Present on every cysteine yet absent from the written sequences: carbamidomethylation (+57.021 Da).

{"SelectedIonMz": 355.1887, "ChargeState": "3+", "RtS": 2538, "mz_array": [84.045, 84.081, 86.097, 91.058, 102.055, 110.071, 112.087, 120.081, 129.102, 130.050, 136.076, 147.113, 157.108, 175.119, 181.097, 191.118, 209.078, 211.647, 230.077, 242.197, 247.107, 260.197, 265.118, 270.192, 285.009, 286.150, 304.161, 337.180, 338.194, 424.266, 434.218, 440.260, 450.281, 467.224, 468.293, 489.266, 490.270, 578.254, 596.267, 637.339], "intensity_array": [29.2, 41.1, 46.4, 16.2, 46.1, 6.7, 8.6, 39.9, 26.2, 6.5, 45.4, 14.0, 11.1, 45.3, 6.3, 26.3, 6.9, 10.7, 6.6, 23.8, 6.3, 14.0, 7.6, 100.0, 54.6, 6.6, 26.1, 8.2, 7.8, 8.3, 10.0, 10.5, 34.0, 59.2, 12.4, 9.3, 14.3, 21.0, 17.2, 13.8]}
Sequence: RLPTEYER (secure)
Modifications: none; Monoisotopic mass: 1062.5458 Da; Share of listed intensity explained: 59%; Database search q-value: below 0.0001; Taxon: Mus musculus; Neutral mass: 1062.544 Da
Annotated peaks:
ion	m/z
y1	175.119
y2	304.161
y3	467.224
y4	596.267
b2	270.192
b4	468.293
y1-H2O	157.108
y2-H2O	286.150
y4-H2O	578.254
b4-H2O	450.281
a2	242.197
immonium E-H2O	84.045
immonium L/I	86.097
immonium E	102.055
immonium R-NH3	112.087
immonium Y	136.076

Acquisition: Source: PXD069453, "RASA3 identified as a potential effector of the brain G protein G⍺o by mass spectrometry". The sample material stems from Mus musculus. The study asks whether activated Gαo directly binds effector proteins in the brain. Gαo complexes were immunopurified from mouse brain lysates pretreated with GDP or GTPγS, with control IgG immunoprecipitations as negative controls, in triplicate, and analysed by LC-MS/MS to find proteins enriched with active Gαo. Recorded for this sample: material: whole brain lysate immunoprecipitate; treatment: control IgG IP; extract: gel plug in-gel tryptic digest. The digesting enzyme was trypsin. Spectra were recorded on Q Exactive Plus using HCD fragmentation.